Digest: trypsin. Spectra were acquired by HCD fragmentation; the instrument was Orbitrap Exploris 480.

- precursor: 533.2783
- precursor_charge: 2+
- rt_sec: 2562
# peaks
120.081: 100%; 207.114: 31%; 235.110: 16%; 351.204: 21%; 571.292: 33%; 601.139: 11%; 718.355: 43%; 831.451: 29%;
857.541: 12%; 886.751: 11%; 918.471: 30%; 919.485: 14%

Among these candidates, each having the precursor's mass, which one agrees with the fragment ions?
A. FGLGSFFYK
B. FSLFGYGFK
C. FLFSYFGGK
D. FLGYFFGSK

FSLFGYGFK (B).

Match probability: 0.99
Ions assigned: y3 (351.204); y5 (571.292); y6 (718.355); y7 (831.451); y8 (918.471); b2 (235.110); a2 (207.114); immonium F (120.081)